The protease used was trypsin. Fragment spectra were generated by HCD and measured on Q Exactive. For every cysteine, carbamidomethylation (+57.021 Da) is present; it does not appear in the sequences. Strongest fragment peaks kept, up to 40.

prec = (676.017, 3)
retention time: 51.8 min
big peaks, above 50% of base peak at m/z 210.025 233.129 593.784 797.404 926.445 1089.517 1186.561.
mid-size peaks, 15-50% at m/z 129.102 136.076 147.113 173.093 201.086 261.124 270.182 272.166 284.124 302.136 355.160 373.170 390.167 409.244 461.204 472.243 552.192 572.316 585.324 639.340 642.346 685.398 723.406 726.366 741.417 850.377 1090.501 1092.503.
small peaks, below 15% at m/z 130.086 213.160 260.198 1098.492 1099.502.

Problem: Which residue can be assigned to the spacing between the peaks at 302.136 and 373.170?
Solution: The spacing of 71.034 matches alanine (A), whose residue mass is 71.037.

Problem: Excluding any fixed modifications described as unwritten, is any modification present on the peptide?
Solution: Negative.

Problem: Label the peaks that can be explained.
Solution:
- y10, 1186.561
- PY-CO internal, 233.129
- y10^2, 593.784
- y8, 926.445
- y9, 1089.517
- y7, 797.404
- Y immonium, 136.076
- a2, 173.093
- PYE internal, 390.167
- PY internal, 261.124
- b2, 201.086
- y1, 147.113
- y6, 726.366
- y1-H2O, 129.102
- b6, 585.324
- b8, 741.417
- b5, 472.243
- b3-H2O, 284.124
- b4, 373.170
- y5, 639.340
- b3, 302.136
- y3, 409.244
- b4-H2O, 355.160
- PYEA internal, 461.204
- LVG internal, 270.182
- b8-H2O, 723.406
- y1-NH3, 130.086
- VL internal, 213.160

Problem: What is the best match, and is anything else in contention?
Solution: AETAVLVGVPYEASTEYVK [high, 98%]